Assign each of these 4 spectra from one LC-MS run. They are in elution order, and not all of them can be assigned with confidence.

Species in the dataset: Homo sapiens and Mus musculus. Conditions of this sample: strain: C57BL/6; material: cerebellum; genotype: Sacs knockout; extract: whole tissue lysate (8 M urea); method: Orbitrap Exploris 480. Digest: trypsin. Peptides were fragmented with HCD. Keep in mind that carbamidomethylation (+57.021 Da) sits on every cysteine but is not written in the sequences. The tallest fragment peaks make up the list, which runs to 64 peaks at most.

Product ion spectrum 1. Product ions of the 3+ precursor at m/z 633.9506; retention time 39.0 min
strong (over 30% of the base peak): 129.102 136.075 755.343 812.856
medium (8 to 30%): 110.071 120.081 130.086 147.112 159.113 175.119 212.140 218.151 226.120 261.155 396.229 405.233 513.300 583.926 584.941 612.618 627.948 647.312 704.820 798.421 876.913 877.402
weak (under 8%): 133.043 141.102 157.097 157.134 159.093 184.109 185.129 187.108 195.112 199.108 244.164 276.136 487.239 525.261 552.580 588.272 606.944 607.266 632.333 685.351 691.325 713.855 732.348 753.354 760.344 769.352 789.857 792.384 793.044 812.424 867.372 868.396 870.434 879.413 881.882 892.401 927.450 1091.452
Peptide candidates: unknown

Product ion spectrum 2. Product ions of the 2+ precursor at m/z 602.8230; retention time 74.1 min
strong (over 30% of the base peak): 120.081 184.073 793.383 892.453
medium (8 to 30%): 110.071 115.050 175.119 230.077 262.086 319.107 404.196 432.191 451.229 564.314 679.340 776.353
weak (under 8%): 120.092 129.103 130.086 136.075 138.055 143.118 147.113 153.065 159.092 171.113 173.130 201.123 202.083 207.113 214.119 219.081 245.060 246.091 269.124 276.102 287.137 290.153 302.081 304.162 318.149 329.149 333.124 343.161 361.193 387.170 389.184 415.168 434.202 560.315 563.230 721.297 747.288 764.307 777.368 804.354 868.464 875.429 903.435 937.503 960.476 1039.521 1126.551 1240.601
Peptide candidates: no reliable match

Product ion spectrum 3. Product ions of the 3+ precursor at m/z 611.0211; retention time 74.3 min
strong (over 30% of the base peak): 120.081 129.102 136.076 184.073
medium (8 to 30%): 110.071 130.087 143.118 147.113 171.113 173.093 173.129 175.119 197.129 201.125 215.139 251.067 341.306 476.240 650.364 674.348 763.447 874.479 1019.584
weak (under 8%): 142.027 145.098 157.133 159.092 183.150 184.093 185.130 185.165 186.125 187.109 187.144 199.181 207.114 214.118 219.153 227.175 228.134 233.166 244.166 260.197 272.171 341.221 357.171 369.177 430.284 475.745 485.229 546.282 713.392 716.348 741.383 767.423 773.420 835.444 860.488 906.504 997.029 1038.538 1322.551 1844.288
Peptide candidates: unidentified

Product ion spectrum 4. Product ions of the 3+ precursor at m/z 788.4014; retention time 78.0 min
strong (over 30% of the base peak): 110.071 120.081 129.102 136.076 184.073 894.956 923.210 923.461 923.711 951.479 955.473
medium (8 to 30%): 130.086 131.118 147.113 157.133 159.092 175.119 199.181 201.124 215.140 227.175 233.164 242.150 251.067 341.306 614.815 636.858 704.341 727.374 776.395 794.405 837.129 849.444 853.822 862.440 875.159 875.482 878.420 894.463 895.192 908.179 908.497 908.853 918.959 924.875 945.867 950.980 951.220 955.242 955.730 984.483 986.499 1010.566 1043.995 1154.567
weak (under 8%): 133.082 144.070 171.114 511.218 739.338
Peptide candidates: no confident match